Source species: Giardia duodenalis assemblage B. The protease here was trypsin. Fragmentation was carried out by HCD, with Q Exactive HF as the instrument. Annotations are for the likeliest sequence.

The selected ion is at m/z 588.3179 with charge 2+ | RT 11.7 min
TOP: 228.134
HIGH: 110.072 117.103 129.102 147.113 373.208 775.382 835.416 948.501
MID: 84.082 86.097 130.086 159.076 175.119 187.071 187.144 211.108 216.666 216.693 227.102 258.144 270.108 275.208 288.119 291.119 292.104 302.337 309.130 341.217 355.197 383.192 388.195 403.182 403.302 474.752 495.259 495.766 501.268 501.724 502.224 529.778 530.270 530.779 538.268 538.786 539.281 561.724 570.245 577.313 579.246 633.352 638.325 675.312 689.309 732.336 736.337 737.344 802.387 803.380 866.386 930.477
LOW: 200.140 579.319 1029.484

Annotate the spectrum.
147.113 y1 +K | 275.208 y2 +K | 403.302 y3 +K | 633.352 y5 +DD | 835.416 y7 +SD | 948.501 y8 +I | 474.752 y8^2 | 538.786 y9^2 +Q | 228.134 b2 +VQ | 341.217 b3 +I | 129.102 y1-18 | 130.086 y1-17 | 529.778 y9-18^2 | 530.270 y9-17^2 | 211.108 b2-17 | 200.140 a2 | 84.082 K-17 immonium | 86.097 L/I immonium

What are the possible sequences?
* VQISDDDKKK (high)

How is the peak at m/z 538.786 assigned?
It is y9^2 at m/z 538.786: the last 9 residues (QISDDDKKK), charge 2+.

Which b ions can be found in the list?
b2 and b3.

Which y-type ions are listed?
y1, y2, y3, y5, y7, y8 and y9.

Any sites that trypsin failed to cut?
2, C-terminal to K8 and K9.